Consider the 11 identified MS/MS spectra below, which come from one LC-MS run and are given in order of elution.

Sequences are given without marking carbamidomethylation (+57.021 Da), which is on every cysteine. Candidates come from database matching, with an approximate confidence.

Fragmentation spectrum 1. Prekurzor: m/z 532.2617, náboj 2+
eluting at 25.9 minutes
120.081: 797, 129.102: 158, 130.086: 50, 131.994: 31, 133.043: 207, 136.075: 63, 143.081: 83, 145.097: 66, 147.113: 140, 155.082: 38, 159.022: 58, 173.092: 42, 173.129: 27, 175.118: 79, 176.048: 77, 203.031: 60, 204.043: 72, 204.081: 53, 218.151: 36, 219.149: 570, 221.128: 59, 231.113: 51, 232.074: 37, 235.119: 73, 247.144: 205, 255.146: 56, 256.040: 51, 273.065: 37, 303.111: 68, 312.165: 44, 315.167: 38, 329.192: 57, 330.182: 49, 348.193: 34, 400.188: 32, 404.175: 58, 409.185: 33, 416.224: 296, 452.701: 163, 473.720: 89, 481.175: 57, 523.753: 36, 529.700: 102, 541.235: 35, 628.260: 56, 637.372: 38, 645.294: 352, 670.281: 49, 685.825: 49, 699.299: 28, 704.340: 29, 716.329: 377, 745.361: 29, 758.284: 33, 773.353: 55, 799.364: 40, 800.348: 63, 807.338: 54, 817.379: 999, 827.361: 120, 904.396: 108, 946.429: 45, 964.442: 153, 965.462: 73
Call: VFTANDSGPR
Estimated probability: 99%
Annotated peaks:
175.118 → y1
329.192 → y3
416.224 → y4
645.294 → y6
716.329 → y7
817.379 → y8
964.442 → y9
247.144 → b2
348.193 → b3
255.146 → y2-NH3
312.165 → y3-NH3
699.299 → y7-NH3
799.364 → y8-H2O
800.348 → y8-NH3
400.188 → y8-H2O++
946.429 → y9-H2O
473.720 → y9-H2O++
330.182 → b3-H2O
219.149 → a2
523.753 → parent-NH3++
145.097 → int. TA-CO
155.082 → int. GP
173.092 → int. TA
120.081 → Imm-F

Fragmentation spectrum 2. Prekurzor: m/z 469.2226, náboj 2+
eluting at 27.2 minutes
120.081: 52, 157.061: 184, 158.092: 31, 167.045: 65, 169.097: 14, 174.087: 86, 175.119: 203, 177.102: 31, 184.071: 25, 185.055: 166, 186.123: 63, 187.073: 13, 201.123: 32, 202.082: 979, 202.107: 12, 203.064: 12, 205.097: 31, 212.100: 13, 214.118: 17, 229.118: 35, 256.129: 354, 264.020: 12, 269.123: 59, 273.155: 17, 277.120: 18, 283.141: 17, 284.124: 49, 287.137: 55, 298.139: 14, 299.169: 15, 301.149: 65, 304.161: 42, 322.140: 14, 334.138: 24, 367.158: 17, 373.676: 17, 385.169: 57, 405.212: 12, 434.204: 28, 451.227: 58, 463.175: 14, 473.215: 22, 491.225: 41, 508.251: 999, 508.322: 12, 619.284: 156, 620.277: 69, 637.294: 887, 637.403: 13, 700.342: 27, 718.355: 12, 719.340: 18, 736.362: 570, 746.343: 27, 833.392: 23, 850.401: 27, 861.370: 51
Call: SNVEGFER
Estimated probability: 99%
Annotated peaks:
175.119 → y1
304.161 → y2
451.227 → y3
508.251 → y4
637.294 → y5
736.362 → y6
850.401 → y7
202.082 → b2
301.149 → b3
158.092 → y1-NH3
287.137 → y2-NH3
434.204 → y3-NH3
491.225 → y4-NH3
619.284 → y5-H2O
718.355 → y6-H2O
719.340 → y6-NH3
184.071 → b2-H2O
185.055 → b2-NH3
283.141 → b3-H2O
284.124 → b3-NH3
174.087 → a2
273.155 → a3
177.102 → int. GF-CO
186.123 → int. NV-CO
187.073 → int. EG
201.123 → int. VE-CO
205.097 → int. GF
214.118 → int. NV
229.118 → int. VE
277.120 → int. FE
334.138 → int. EGF
120.081 → Imm-F

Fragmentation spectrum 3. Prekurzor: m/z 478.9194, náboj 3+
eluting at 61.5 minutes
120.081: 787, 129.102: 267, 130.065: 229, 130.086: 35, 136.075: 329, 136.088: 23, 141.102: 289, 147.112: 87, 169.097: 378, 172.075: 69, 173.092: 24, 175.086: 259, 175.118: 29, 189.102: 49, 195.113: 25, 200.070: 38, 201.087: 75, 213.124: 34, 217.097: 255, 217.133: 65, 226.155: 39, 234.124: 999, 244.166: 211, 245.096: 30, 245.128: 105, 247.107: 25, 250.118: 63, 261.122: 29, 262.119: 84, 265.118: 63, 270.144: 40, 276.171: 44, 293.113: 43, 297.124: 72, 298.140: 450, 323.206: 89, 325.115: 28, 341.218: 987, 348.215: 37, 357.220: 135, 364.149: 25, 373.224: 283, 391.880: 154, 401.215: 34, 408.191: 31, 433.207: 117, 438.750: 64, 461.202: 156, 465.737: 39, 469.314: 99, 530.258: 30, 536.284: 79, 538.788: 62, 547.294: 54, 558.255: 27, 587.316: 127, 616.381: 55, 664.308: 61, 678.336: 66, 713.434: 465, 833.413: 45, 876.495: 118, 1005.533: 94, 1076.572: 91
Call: NFPAEYPFKPPK
Estimated probability: 99%
Annotated peaks:
147.112 → y1
244.166 → y2
341.218 → y3
469.314 → y4
616.381 → y5
713.434 → y6
357.220 → y6++
876.495 → y7
438.750 → y7++
1005.533 → y8
1076.572 → y9
538.788 → y9++
587.316 → y10++
391.880 → y10+++
262.119 → b2
129.102 → y1-H2O
130.086 → y1-NH3
226.155 → y2-H2O
323.206 → y3-H2O
245.096 → b2-NH3
234.124 → a2
141.102 → int. PA-CO
169.097 → int. PA
173.092 → int. AE-CO
195.113 → int. PP
201.087 → int. AE
217.133 → int. FP-CO
245.128 → int. FP
261.122 → int. YP
265.118 → int. EY-CO
276.171 → int. FK
293.113 → int. EY
298.140 → int. PAE
364.149 → int. AEY
373.224 → int. PFK
408.191 → int. YPF
461.202 → int. PAEY
536.284 → int. YPFK
558.255 → int. PAEYP
120.081 → Imm-F
136.075 → Imm-Y

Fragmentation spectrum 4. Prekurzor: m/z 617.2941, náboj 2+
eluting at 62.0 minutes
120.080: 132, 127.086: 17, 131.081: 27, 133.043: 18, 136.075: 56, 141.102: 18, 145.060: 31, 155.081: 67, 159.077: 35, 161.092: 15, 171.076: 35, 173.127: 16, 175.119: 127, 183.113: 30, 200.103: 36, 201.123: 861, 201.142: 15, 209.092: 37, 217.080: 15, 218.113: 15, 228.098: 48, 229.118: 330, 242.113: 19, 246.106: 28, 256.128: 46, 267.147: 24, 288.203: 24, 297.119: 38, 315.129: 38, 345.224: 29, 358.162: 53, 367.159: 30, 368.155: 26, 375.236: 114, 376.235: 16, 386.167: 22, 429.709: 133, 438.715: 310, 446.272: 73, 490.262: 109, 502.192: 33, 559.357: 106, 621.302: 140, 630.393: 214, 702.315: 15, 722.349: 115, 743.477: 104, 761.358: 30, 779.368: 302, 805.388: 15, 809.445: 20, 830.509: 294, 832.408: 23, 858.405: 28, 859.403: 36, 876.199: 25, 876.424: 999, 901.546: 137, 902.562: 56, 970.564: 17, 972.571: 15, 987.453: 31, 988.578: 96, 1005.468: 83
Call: DLEPGTMDSIR
Estimated probability: 99%
Annotated peaks:
175.119 → y1
288.203 → y2
375.236 → y3
490.262 → y4
621.302 → y5
722.349 → y6
779.368 → y7
876.424 → y8
438.715 → y8++
1005.468 → y9
229.118 → b2
358.162 → b3
761.358 → y7-H2O
858.405 → y8-H2O
859.403 → y8-NH3
429.709 → y8-H2O++
987.453 → y9-H2O
201.123 → a2
127.086 → int. PG-CO
131.081 → int. GT-CO
155.081 → int. PG
159.077 → int. GT
256.128 → int. PGT
502.192 → int. PGTMD

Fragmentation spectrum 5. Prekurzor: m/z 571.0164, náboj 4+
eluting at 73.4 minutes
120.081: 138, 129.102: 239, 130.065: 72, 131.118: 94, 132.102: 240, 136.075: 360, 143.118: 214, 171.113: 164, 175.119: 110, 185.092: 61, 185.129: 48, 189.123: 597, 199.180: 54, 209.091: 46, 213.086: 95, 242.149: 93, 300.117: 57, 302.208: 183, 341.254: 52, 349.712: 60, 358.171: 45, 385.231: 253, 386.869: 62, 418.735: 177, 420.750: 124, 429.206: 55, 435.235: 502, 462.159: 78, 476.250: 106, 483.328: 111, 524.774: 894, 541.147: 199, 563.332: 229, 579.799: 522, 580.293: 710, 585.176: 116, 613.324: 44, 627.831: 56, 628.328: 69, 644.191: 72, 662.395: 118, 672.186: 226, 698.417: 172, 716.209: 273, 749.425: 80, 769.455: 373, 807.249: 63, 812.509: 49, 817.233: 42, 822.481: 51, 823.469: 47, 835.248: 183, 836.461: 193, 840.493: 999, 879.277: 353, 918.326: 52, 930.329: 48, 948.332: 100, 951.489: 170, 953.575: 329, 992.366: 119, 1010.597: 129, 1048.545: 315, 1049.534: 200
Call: GGETSEMYLIQPDSSVKPYR with an aluminium ion in place of three protons (+23.958 Da) (unlocalised)
Estimated probability: 90%
Annotated peaks:
175.119 → y1
435.235 → y3
563.332 → y4
662.395 → y5
749.425 → y6
836.461 → y7
418.735 → y7++
951.489 → y8
476.250 → y8++
1048.545 → y9
524.774 → y9++
585.176 → b6
716.209 → b7
879.277 → b8
992.366 → b9
579.799 → y10-H2O++
580.293 → y10-NH3++
185.092 → int. PD-CO
213.086 → int. PD
242.149 → int. IQ
300.117 → int. PDS
136.075 → Imm-Y

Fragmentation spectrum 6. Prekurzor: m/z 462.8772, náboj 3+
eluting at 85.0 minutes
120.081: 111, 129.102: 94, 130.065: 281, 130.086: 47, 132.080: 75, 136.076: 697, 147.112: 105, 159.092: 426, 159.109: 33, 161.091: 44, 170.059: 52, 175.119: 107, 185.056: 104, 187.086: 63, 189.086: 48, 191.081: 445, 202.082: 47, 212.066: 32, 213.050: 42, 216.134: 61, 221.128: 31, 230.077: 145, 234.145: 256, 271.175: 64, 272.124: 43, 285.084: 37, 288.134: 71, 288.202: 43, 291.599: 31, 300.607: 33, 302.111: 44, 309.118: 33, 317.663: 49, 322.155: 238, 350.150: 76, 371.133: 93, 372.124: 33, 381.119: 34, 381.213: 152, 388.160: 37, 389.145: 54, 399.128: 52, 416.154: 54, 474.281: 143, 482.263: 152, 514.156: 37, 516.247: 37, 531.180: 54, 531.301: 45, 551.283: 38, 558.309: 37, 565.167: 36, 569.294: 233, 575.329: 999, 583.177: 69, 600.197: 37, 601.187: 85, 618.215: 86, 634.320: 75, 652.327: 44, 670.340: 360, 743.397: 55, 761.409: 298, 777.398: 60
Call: DNWDSVTSTFSK
Estimated probability: 99%
Annotated peaks:
147.112 → y1
234.145 → y2
381.213 → y3
482.263 → y4
569.294 → y5
670.340 → y6
230.077 → b2
416.154 → b3
531.180 → b4
618.215 → b5
129.102 → y1-H2O
130.086 → y1-NH3
216.134 → y2-H2O
551.283 → y5-H2O
652.327 → y6-H2O
212.066 → b2-H2O
213.050 → b2-NH3
399.128 → b3-NH3
514.156 → b4-NH3
601.187 → b5-NH3
202.082 → a2
388.160 → a3
371.133 → int. WDS-H2O
389.145 → int. WDS
120.081 → Imm-F
159.092 → Imm-W

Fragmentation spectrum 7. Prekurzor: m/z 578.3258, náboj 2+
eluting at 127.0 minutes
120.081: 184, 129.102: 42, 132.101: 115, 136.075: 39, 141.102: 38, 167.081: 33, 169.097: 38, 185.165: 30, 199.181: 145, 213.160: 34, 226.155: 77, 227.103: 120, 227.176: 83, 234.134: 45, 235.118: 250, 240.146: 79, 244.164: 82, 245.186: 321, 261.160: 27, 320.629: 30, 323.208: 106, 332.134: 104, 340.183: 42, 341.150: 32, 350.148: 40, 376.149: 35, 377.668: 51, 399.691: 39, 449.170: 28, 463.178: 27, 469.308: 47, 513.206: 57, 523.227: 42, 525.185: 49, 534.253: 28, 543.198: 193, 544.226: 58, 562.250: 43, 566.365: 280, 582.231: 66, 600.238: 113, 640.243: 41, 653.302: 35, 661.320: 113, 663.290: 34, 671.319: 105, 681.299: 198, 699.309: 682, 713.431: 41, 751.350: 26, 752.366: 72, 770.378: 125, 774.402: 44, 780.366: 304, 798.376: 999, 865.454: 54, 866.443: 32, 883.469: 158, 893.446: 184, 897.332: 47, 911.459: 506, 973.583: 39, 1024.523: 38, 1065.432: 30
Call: HPDYSVVLLL
Estimated probability: 99%
Annotated peaks:
132.101 → y1
245.186 → y2
235.118 → b2
350.148 → b3
513.206 → b4
600.238 → b5
699.309 → b6
798.376 → b7
399.691 → b7++
911.459 → b8
227.176 → y2-H2O
332.134 → b3-H2O
582.231 → b5-H2O
681.299 → b6-H2O
341.150 → b6-H2O++
780.366 → b7-H2O
893.446 → b8-H2O
770.378 → a7
883.469 → a8
185.165 → int. VL-CO
213.160 → int. VL
376.149 → int. PDY
463.178 → int. PDYS
562.250 → int. PDYSV
661.320 → int. PDYSVV
136.075 → Imm-Y

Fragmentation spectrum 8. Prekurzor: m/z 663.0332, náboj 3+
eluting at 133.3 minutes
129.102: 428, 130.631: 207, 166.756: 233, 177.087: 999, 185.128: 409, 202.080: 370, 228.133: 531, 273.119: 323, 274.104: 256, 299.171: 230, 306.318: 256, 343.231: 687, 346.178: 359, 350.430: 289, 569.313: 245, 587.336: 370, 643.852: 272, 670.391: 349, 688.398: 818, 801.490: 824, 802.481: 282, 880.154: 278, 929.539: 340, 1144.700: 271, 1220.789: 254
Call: KLTPFTIQENLNLALNSA
Estimated probability: 90%
Annotated peaks:
177.087 → y2
343.231 → b3
688.398 → b6
801.490 → b7
929.539 → b8
273.119 → y3-H2O
274.104 → y3-NH3
670.391 → b6-H2O
185.128 → int. LA
202.080 → int. NS
228.133 → int. NL
299.171 → int. NLA

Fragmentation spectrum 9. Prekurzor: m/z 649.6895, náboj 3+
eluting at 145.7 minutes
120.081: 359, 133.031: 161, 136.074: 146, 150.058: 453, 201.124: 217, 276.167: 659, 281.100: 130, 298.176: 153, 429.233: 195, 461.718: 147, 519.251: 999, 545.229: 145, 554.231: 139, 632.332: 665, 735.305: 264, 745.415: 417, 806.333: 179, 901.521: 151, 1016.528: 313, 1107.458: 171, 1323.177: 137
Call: TTIAGLVFQDGVILGADTR
Estimated probability: 90%
Annotated peaks:
276.167 → y2
519.251 → y5
632.332 → y6
745.415 → y7
901.521 → y9
1016.528 → y10
298.176 → b3-H2O
120.081 → Imm-F

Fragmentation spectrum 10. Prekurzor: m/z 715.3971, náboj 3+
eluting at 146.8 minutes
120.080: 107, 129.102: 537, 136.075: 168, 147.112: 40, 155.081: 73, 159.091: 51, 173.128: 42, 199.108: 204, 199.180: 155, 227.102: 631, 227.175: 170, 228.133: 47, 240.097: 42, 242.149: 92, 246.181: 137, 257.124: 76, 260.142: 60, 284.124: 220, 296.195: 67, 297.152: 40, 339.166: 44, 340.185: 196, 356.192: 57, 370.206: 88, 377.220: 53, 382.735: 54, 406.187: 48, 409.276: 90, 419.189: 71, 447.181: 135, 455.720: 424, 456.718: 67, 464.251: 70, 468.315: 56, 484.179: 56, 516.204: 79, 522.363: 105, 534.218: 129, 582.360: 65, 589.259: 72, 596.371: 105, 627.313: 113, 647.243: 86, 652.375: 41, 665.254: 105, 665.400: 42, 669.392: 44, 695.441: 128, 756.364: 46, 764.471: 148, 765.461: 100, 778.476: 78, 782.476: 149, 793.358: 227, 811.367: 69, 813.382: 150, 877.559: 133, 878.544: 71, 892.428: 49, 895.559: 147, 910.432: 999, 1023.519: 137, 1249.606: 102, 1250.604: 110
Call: LLLQQVSLPELPGEYSMKV
Estimated probability: 99%
Annotated peaks:
246.181 → y2
377.220 → y3
464.251 → y4
627.313 → y5
756.364 → y6
813.382 → y7
910.432 → y8
455.720 → y8++
1023.519 → y9
1249.606 → y11
227.175 → b2
468.315 → b4
596.371 → b5
695.441 → b6
782.476 → b7
895.559 → b8
892.428 → y8-H2O
764.471 → b7-H2O
765.461 → b7-NH3
877.559 → b8-H2O
878.544 → b8-NH3
199.180 → a2
155.081 → int. PG
199.108 → int. PE-CO
227.102 → int. PE
228.133 → int. QV
242.149 → int. LQ
257.124 → int. QQ
260.142 → int. MK
284.124 → int. PGE
340.185 → int. LPE
356.192 → int. QQV
370.206 → int. LQQ
534.218 → int. PGEYS
665.254 → int. PGEYSM
136.075 → Imm-Y
1250.604 → y11 isotope

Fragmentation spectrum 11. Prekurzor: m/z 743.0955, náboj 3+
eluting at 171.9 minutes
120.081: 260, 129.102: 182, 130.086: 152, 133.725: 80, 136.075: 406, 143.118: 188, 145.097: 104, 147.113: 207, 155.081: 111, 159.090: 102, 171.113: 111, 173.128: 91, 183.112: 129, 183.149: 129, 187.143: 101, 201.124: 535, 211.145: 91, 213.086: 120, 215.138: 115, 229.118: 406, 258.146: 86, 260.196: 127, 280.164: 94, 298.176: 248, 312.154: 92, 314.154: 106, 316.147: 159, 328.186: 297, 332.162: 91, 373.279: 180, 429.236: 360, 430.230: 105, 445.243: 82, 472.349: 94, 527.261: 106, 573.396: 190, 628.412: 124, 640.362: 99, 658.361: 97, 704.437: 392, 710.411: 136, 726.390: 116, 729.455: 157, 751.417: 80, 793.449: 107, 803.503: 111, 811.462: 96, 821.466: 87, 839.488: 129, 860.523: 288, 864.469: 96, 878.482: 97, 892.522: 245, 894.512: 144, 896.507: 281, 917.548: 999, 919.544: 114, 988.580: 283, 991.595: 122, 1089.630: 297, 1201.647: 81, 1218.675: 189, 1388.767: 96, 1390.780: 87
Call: LDVTPLSLGIETAGGVMTVLIK
Estimated probability: 99%
Annotated peaks:
147.113 → y1
260.196 → y2
373.279 → y3
187.143 → y3++
472.349 → y4
573.396 → y5
704.437 → y6
803.503 → y7
860.523 → y8
917.548 → y9
988.580 → y10
1089.630 → y11
1218.675 → y12
1388.767 → y14
229.118 → b2
328.186 → b3
429.236 → b4
839.488 → b8
896.507 → b9
129.102 → y1-H2O
130.086 → y1-NH3
1201.647 → y12-NH3
821.466 → b8-H2O
201.124 → a2
143.118 → int. LG-CO
171.113 → int. LG
183.149 → int. PL-CO
211.145 → int. PL
258.146 → int. SLG
280.164 → int. VTP-H2O
298.176 → int. VTP
314.154 → int. VMT-H2O
316.147 → int. DVT
332.162 → int. VMT

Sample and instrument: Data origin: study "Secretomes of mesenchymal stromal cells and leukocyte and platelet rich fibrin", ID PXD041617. The sample was obtained from Homo sapiens. Recorded for this sample: material: L-PRF conditioned medium; extract: conditioned medium, 3 kDa ultrafiltration. Proteins were digested with trypsin. MS instrument: LTQ Orbitrap Elite | fragmentation: HCD.